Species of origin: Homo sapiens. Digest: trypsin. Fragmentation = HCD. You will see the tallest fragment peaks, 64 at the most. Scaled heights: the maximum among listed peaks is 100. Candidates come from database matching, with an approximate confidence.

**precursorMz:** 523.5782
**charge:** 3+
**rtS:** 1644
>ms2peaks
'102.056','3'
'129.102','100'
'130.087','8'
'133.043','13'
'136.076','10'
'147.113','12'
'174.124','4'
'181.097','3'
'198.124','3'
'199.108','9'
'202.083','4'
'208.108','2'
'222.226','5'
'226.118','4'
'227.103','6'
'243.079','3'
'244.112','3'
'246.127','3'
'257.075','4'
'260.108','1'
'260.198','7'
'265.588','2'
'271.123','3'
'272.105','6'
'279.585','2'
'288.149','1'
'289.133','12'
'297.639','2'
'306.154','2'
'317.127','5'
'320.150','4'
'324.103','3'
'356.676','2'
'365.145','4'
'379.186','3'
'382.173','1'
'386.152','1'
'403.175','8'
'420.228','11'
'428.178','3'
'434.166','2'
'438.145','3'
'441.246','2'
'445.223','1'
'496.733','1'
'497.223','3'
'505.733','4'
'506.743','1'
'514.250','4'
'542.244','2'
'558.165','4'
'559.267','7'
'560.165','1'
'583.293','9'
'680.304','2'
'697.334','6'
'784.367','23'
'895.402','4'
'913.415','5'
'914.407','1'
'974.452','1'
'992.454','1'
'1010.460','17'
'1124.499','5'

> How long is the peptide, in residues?
Number of residues: 12.

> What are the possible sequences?
* [+43.0058]-IC[+57.0215]KNPESNYC[+57.0215]LK (high, 99%)

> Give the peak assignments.
m/z 147.11: y1+
m/z 260.20: y2+
m/z 420.23: y3+
m/z 583.29: y4+
m/z 697.33: y5+
m/z 784.37: y6+
m/z 913.42: y7+
m/z 1010.46: y8+
m/z 505.73: y8++
m/z 1124.50: y9+
m/z 317.13: b2+
m/z 445.22: b3+
m/z 559.27: b4+
m/z 130.09: y1-NH3+
m/z 680.30: y5-NH3+
m/z 895.40: y7-H2O+
m/z 992.45: y8-H2O+
m/z 496.73: y8-H2O++
m/z 497.22: y8-NH3++
m/z 542.24: b4-NH3+
m/z 320.15: b5-NH3++
m/z 129.10: a1+
m/z 289.13: a2+
m/z 199.11: internal PE-CO
m/z 202.08: internal SN
m/z 227.10: internal PE
m/z 324.10: internal YC[+57.0215]
m/z 365.15: internal SNY
m/z 403.18: internal C[+57.0215]KN
m/z 428.18: internal NPES
m/z 438.15: internal NYC[+57.0215]
m/z 102.06: imm E
m/z 133.04: imm C(cam)
m/z 136.08: imm Y

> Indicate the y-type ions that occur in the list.
y1, y2, y3, y4, y5, y6, y7, y8 and y9.

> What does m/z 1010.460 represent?
That's y8+ at m/z 1010.460, in other words the last 8 residues (PESNYCLK), charge 1+.

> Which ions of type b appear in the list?
b2, b3 and b4.